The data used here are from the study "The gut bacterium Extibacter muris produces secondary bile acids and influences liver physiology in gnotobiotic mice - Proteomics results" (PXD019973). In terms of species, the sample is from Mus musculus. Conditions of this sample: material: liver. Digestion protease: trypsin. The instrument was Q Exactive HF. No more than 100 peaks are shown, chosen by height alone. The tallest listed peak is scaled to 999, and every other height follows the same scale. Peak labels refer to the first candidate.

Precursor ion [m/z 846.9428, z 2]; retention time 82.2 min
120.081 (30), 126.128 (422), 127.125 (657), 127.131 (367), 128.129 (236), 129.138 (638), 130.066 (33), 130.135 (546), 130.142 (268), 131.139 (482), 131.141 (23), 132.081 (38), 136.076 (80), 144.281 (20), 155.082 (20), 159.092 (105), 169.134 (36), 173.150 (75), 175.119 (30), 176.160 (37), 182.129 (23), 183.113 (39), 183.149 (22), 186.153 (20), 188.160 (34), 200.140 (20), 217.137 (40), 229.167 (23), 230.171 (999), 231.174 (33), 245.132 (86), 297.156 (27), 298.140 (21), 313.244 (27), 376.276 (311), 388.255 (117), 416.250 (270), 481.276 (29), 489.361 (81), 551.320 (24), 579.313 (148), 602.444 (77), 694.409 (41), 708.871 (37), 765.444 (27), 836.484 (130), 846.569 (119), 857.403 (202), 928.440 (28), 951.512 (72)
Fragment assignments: 376.276 y1 +K(tmt), 694.409 y4 +GFN, 765.444 y5 +A, 836.484 y6 +A, 951.512 y7 +N(deam), 416.250 b1 +(tmt)-W, 579.313 b2 +Y, 857.403 b4 +YN(deam), 928.440 b5 +A, 388.255 a1, 551.320 a2, 120.081 immonium F, 136.076 immonium Y, 159.092 immonium W, 230.171 cleaved tag, 126.128 reporter ion, 127.125 reporter ion, 127.131 reporter ion, 128.129 reporter ion, 129.138 reporter ion, 130.135 reporter ion, 130.142 reporter ion, 131.139 reporter ion, 131.141 reporter ion, 231.174 cleaved tag+i
Possible identities:
- (tmt)-WYYN(deam)AAGFNK(tmt), very strong
PTMs: a TMT 6/10/11-plex tag on the N-terminus, deamidation on N4 and a TMT 6/10/11-plex tag on K10 | Chemical formula: C76[13C]8H115N15[15N]2O20 | Calculated monoisotopic mass: 1691.8713 Da | Precursor mass error: -0.2 ppm | Share of listed intensity explained: 86% | Neutral mass: 1691.871 Da | Order taken from the database: G7-N9